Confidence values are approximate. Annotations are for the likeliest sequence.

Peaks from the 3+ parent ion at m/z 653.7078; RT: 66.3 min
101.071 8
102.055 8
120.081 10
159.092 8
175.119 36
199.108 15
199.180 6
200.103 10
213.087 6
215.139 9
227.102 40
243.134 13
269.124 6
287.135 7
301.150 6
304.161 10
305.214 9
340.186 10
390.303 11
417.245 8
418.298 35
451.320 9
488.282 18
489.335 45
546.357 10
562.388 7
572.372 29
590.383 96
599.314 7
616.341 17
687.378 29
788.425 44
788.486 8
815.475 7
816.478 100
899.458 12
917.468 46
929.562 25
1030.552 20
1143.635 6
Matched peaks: 816.478: b5 | 590.383: b3 | 917.468: y8 | 489.335: b2 | 788.425: y7 | 227.102: internal-PE | 175.119: y1 | 418.298: b1 | 572.372: b3-H2O | 687.378: y6 | 929.562: b6 | 1030.552: y9 | 488.282: y4 | 616.341: y5 | 199.108: internal-TP | 243.134: internal-EL | 899.458: y8-H2O | 390.303: a1 | 200.103: internal-AQ | 340.186: internal-PEL | 304.161: y2 | 305.214: cleaved tag | 215.139: internal-EL-CO | 101.071: immonium Q | 417.245: y3 | 788.486: a5 | 102.055: immonium E | 599.314: y5-NH3 | 287.135: y2-NH3 | 562.388: a3 | 301.150: internal-TAQ | 1143.635: y10
Suggested sequence: (tmtpro)-LATPELLETAQALER
Reliability: confident
Chemical formula: C80[13C]7H148N20[15N]2O28
Error: +0.3 ppm
Matched intensity: 92%
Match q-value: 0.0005
Protein: eEF1A lysine and N-terminal methyltransferase (METTL13, Q8N6R0)
Location: 660-674
Order taken from the database: P4-E5

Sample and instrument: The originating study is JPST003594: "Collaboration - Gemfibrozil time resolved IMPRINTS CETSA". The biological material was derived from Homo sapiens. Experimental condition: strain: PC3; fraction: 8. The protein sample was treated with trypsin for digestion. Fragmentation by HCD; spectra measured on Q Exactive.